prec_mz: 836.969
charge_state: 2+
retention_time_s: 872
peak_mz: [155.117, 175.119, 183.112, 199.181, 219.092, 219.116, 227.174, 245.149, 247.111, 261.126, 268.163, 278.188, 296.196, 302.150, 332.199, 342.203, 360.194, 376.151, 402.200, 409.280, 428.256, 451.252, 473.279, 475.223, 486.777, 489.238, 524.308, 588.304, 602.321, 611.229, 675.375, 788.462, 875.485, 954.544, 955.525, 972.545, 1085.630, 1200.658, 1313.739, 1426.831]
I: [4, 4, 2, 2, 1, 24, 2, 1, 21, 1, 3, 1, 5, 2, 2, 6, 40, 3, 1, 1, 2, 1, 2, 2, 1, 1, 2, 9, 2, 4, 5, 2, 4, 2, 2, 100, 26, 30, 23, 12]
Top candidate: M(+15.99)VLLDLPSISSQVVR
Estimated probability: 99%
Other candidates: n/a
Theoretical neutral mass: 1671.9229 Da; Share of listed intensity explained: 92%; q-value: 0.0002; Stretches of unproven order: M1-V2, S10-V14
Peak labels: 175.119 y1; 675.375 y6; 788.462 y7; 875.485 y8; 972.545 y9; 486.777 y9 2+; 1085.630 y10; 1200.658 y11; 1313.739 y12; 1426.831 y13; 247.111 b2; 360.194 b3; 473.279 b4; 588.304 b5; 954.544 y9-H2O; 955.525 y9-NH3; 183.112 b2-CH4SO; 296.196 b3-CH4SO; 409.280 b4-CH4SO; 524.308 b5-CH4SO; 219.116 a2; 332.199 a3; 199.181 internal LL-CO; 227.174 internal LL; 342.203 internal LLD; 402.200 internal SSQV

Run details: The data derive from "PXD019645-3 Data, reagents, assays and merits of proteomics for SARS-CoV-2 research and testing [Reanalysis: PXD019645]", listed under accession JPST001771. Conditions of this sample: material: cells. Digest: trypsin. Instrument of acquisition: Orbitrap Fusion Lumos.